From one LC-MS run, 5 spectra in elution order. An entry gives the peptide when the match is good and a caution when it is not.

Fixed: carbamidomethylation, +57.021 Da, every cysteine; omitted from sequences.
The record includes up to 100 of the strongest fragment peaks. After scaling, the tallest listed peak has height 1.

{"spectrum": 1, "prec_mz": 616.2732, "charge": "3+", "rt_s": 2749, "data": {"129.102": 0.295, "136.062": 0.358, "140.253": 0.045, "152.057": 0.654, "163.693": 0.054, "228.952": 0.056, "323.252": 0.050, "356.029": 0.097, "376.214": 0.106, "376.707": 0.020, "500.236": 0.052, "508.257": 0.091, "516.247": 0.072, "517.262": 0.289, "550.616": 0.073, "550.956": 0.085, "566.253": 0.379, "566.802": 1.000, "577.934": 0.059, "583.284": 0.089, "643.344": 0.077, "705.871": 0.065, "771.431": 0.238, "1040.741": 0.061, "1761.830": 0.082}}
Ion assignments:
- 129.102: b2(2+)
- 508.257: b8-H2O(2+)
- 517.262: b8(2+)
- 566.253: b9-NH3(2+)
- 643.344: b5
Putative peptide: KKWAEEFNDET[Phospho]N[Deamidated]VR
Match probability: 10%
Could also be: KKWAEEFNDET[Phospho]NVR as its M+1 isotope (confidence 10%); KKWAEEFN[Deamidated]DET[Phospho]NVR (confidence 5%)
Either deamidation, or the instrument picked a heavier isotope.

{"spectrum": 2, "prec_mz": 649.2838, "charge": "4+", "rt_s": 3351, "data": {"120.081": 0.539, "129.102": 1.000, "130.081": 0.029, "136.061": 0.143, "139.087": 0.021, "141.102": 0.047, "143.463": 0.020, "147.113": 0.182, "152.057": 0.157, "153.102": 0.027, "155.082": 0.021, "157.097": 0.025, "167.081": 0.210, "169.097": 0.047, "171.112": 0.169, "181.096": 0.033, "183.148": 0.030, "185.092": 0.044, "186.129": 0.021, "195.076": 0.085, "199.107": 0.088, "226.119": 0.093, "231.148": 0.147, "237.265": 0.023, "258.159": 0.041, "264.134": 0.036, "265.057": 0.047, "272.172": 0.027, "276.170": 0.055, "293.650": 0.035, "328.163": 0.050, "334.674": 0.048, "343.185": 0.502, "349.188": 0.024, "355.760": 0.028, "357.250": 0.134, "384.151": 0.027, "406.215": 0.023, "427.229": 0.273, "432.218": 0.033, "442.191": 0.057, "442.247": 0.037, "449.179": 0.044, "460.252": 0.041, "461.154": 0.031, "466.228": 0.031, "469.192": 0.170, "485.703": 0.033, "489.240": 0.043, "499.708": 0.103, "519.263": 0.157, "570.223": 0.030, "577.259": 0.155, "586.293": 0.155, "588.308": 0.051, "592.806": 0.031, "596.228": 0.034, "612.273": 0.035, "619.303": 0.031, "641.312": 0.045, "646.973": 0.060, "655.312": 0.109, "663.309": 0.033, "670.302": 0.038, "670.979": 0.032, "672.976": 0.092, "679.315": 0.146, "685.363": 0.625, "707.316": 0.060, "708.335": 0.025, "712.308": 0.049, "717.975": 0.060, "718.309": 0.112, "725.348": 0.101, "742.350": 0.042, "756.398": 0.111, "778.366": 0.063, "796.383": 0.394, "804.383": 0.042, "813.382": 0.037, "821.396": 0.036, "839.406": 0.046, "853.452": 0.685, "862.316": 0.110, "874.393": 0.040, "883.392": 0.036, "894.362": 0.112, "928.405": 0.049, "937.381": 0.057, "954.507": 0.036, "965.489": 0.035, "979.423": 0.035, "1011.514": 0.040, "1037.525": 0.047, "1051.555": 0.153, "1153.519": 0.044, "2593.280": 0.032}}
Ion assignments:
- 120.081: imm(F)
- 129.102: y1-H2O
- 147.113: y1
- 258.159: b2-H2O
- 276.170: b2
- 357.250: y3
- 442.247: b4-H2O
- 460.252: b4
- 577.259: y10(2+)
- 813.382: y7
- 928.405: y8
- 965.489: b9
- 1153.519: y10
Putative peptide: KFPSPPHSSNGHS[Phospho]PQDTSTS[Phospho]PIK as its M+1 isotope
Match probability: 45%
Could also be: KFPSPPHSSNGHS[Phospho]PQDTS[Phospho]TSPIK as its M+1 isotope (confidence 15%); KFPSPPHSSNGHS[Phospho]PQDT[Phospho]STSPIK as its M+1 isotope (confidence 10%); KFPSPPHSSNGHS[Phospho]PQDTST[Phospho]SPIK as its M+1 isotope (confidence 10%)
Positional isomers that this scan does not fully resolve.

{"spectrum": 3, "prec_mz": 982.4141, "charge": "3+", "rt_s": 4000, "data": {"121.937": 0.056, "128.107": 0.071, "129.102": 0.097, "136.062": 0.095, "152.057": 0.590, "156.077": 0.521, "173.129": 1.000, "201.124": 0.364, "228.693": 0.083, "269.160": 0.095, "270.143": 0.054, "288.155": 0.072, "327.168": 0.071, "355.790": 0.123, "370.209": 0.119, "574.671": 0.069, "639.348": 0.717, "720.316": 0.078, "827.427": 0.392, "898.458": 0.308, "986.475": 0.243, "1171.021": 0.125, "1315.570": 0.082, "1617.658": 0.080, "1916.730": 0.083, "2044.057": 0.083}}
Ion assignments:
- 156.077: y1
- 173.129: a2
- 201.124: b2
- 269.160: y2
- 270.143: b3-H2O
- 288.155: b3
- 370.209: y3
- 639.348: y6
- 827.427: y8
- 898.458: y9
Putative peptide: TVSSDGCST[Phospho]PSREEGGCSLASTPATTLH
Match probability: 25%
Could also be: TVSSDGCSTPSREEGGCS[Phospho]LASTPATTLH (confidence 20%); TVSSDGCSTPS[Phospho]REEGGCSLASTPATTLH (confidence 20%); TVSSDGCS[Phospho]TPSREEGGCSLASTPATTLH (confidence 15%)
Positional isomers that this scan does not fully resolve.

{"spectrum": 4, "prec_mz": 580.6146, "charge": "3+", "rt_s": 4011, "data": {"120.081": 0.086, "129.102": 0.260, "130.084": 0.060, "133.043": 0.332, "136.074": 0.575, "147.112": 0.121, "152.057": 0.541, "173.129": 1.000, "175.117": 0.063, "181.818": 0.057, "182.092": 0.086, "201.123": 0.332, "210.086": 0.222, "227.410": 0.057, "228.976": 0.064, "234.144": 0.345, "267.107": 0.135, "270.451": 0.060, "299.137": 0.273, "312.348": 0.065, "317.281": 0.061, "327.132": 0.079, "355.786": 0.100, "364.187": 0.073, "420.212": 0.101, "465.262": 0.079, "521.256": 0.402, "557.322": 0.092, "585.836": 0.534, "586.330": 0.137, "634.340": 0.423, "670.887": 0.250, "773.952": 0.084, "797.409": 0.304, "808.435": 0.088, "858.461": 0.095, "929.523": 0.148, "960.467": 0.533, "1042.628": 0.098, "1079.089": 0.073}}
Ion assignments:
- 129.102: y1-H2O
- 130.084: y1-NH3
- 136.074: imm(Y)
- 147.112: y1
- 234.144: y2
- 420.212: y4
- 521.256: y5
- 634.340: y6
- 797.409: y7
- 960.467: y8
Putative peptide: EIQKS[Phospho]IYYITGESK as its M+1 isotope
Match probability: 90%
Could also be: EIQKSIY[Phospho]YITGESK as its M+1 isotope (confidence 10%)
Positional isomers that this scan does not fully resolve.
Theoretical neutral mass: 1737.8226 Da
Protein match: Putative heat shock protein HSP 90-beta 2 (HSP90AB2P, Q58FF8)
Residues: 254-267
Organism: Homo sapiens

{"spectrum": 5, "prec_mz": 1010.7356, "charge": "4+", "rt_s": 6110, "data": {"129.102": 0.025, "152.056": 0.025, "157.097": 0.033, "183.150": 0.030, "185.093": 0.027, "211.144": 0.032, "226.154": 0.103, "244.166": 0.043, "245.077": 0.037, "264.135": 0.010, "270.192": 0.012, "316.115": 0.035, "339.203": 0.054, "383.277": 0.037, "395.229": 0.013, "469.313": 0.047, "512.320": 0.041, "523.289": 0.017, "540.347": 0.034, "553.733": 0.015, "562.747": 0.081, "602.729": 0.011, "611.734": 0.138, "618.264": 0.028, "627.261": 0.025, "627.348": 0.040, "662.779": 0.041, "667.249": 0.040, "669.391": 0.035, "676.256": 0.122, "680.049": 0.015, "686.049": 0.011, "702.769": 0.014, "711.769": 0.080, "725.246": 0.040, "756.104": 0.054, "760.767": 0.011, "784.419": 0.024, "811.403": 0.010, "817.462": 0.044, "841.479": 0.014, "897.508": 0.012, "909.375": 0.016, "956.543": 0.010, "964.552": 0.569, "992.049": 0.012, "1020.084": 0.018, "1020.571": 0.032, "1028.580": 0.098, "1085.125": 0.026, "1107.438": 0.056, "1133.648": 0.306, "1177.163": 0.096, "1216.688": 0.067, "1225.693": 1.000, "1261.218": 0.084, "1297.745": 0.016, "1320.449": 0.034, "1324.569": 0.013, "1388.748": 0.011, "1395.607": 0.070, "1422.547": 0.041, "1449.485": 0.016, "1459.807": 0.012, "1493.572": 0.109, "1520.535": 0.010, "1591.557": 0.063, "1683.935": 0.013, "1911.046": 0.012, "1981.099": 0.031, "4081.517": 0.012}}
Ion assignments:
- 129.102: y1-H2O
- 270.192: b2
- 316.115: int GEE
- 669.391: b5
- 784.419: b6
- 897.508: b7
- 1225.693: b10
Putative peptide: RLNVWDLSKIGEEQSAEDAEDGPPELLFIHGGHT[Phospho]AK as its M+1 isotope
Match probability: 15%
Could also be: RLNVWDLSKIGEEQS[Phospho]AEDAEDGPPELLFIHGGHTAK as its M+1 isotope (confidence 10%); RLNVWDLS[Phospho]KIGEEQSAEDAEDGPPELLFIHGGHTAK as its M+1 isotope (confidence 5%)
Positional isomers that this scan does not fully resolve.

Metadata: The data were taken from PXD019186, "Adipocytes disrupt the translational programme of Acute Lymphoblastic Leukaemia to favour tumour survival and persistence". The sample was sourced from Homo sapiens. The study asks how bone marrow adipocytes change the signalling of acute lymphoblastic leukaemia cells. Nalm-6 cells were co-cultured with 3T3-L1 adipocytes or pre-adipocytes for 24 or 72 h, then profiled by label-free phosphoproteomics. There were two biological replicates per condition, each injected twice. The proteins underwent trypsin digestion. Data acquired on Q Exactive.